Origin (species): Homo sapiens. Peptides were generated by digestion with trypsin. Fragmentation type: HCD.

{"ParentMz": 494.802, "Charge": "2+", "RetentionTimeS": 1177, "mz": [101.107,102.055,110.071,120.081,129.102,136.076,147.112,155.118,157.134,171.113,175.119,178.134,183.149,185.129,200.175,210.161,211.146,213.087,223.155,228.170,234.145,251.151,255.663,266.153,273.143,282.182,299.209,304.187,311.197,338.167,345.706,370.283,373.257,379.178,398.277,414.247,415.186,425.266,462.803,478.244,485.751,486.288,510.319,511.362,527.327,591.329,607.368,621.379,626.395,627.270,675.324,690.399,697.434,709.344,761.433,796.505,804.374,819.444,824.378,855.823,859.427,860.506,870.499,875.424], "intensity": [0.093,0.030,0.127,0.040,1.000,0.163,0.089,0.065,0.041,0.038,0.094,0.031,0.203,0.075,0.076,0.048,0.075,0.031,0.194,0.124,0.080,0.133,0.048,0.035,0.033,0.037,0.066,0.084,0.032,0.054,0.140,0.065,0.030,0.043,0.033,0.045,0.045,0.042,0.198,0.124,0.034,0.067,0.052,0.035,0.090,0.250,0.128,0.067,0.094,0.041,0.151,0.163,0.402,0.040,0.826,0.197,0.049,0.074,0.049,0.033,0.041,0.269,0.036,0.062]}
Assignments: 175.119: y1, 379.178: y3, 478.244: y4, 591.329: y5, 690.399: y6, 345.706: y6^2+, 761.433: y7, 860.506: y8, 228.170: b2, 299.209: b3, 398.277: b4, 511.362: b5, 414.247: y4-CH4SO, 527.327: y5-CH4SO, 626.395: y6-CH4SO, 697.434: y7-CH4SO, 796.505: y8-CH4SO, 210.161: b2-H2O, 211.146: b2-NH3, 282.182: b3-NH3, 101.107: a1, 200.175: a2, 370.283: a4, 462.803: parent-CH4SO^2+, 486.288: parent-NH3^2+
Proposed sequence: KVAVLVM(ox)GR
Certainty: near certain, 99%
Competing matches: -
Formula: C43H81N13O11S | Intensity explained: 50% | Backbone bonds with an ion: 7 of 8 | Observed mass: 987.589 Da